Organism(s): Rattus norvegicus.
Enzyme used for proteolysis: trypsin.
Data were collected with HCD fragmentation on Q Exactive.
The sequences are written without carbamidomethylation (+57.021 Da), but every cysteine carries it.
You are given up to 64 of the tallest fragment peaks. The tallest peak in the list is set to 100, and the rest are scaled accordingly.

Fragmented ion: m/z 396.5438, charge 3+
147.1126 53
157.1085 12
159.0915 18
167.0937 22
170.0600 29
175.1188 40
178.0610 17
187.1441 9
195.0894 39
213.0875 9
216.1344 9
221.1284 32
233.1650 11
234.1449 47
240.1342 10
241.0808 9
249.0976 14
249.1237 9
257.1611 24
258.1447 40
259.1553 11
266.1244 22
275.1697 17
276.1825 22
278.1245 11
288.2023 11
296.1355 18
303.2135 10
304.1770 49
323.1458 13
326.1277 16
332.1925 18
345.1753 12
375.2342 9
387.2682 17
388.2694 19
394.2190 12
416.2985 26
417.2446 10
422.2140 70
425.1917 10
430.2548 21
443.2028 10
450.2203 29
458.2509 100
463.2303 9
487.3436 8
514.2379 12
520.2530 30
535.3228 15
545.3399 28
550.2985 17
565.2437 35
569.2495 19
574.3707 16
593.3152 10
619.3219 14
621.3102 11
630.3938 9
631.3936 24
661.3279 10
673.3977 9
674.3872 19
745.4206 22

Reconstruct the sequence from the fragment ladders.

The neutral mass calculated from the precursor m/z 396.5438 and charge 3+ is 1186.610 Da.

Beginning at water plus a proton (19.018), read the y ions from the C-terminus:
y1 147.1126: +128.0948 = K
y2 303.2135: +156.1009 = R
y3 416.2985: +113.0850 = L/I
y4 545.3399: +129.0414 = E
y5 674.3872: +129.0473 = E
y6 745.4206: +71.0334 = A
Subtract the last y ion from the whole peptide (MH+): 442.20 = an open gap

With a proton (1.007) as the starting point, the b ladder from the N-terminus reads:
b2 195.0894: +194.0821 = a gap consistent with G + H
b3 296.1355: +101.0461 = T
b4 443.2028: +147.0673 = F
b5 514.2379: +71.0351 = A

What the steps support is [gap 194.0821]TFAEELRK; they leave the rest open. Any L could be I.

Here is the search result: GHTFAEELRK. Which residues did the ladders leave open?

194.0821 = GH (calculated 194.080)
Total: 1186.609 Da calculated, 1186.610 Da from the precursor.

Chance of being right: 99%
Annotated peaks: y1 at 147.1126 | y2 at 303.2135 | y3 at 416.2985 | y4 at 545.3399 | y5 at 674.3872 | y6 at 745.4206 | b2 at 195.0894 | b3 at 296.1355 | b4 at 443.2028 | b5 at 514.2379 | b3-H2O at 278.1245 | b4-H2O at 425.1917 | a2 at 167.0937
Probably mixed in: RFPGYDSESK (3+, m/z 395.86): y2 at 234.1449 | b2 at 304.1770 | y4 at 450.2203 | b4 at 458.2509 | y5 at 565.2437 | b5 at 621.3102